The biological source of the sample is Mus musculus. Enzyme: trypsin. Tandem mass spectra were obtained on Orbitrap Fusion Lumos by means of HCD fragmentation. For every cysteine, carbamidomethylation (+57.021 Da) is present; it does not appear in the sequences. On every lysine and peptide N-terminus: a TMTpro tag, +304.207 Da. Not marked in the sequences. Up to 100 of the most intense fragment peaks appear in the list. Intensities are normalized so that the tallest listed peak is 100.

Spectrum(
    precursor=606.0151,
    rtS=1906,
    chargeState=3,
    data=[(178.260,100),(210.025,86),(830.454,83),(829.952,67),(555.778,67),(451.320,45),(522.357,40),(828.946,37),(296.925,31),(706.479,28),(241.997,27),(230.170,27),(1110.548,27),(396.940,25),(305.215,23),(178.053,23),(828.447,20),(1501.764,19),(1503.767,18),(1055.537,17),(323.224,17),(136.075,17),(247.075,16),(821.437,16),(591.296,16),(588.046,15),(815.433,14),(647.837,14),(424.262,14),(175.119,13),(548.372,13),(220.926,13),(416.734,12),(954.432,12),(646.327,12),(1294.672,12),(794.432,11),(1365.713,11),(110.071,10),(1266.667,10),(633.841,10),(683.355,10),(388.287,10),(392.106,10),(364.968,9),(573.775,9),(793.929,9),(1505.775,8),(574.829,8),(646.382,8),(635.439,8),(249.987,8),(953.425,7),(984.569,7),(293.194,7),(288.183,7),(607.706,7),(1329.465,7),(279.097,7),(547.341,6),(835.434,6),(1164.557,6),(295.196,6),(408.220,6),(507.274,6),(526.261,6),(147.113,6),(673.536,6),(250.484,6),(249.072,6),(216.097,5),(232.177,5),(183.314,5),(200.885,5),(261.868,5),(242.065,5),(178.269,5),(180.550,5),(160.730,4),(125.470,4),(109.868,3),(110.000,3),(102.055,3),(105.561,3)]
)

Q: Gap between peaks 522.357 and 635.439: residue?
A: A gap of 113.082 fits leucine or isoleucine (L/I), residue mass 113.084.

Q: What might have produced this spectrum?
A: NRQEYDALAK [0.99]

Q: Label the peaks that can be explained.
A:
- 102.055: immonium E
- 136.075: immonium Y
- 288.183: b2^2
- 305.215: intact tag
- 408.220: b4-NH3^2
- 416.734: b4^2
- 451.320: y1
- 522.357: y2
- 555.778: b6^2
- 591.296: b7^2
- 635.439: y3
- 647.837: b8^2
- 683.355: b9^2
- 706.479: y4
- 815.433: b4-NH3
- 984.569: y6
- 1110.548: b6
- 1164.557: b7-NH3
- 1294.672: b8
- 1365.713: b9

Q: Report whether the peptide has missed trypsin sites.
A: Number missed: 1, directly after R2.